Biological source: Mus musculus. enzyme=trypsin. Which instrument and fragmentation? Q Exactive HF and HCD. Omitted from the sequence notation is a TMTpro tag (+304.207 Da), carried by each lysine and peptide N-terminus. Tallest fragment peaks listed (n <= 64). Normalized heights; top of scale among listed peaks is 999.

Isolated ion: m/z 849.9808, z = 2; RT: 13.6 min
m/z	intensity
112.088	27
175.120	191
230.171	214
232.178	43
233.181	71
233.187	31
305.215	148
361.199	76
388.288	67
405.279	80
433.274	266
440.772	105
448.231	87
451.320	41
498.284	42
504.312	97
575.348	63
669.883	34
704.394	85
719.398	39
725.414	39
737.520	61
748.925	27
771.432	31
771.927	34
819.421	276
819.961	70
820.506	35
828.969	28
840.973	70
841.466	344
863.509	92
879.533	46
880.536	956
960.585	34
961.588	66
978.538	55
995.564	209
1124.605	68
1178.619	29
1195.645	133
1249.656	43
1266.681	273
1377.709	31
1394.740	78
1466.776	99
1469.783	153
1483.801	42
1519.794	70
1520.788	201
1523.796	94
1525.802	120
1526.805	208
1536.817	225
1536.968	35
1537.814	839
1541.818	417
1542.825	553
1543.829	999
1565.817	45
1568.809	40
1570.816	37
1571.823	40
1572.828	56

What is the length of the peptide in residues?
A total of 9 residues.

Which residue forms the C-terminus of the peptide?
Arginine (R)

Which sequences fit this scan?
{"QAAEDKSWR": "99%"}

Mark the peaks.
175.120 (y1); 361.199 (y2); 448.231 (y3); 880.536 (y4); 440.772 (y4^2+); 995.564 (y5); 498.284 (y5^2+); 1124.605 (y6); 1195.645 (y7); 1266.681 (y8); 433.274 (b1); 504.312 (b2); 575.348 (b3); 704.394 (b4); 819.421 (b5); 669.883 (b7^2+); 863.509 (y4-17); 978.538 (y5-17); 1178.619 (y7-17); 1249.656 (y8-17); 405.279 (a1); 840.973 (precursor-18^2+); 841.466 (precursor-17^2+); 112.088 (immonium R-17); 305.215 (intact tag)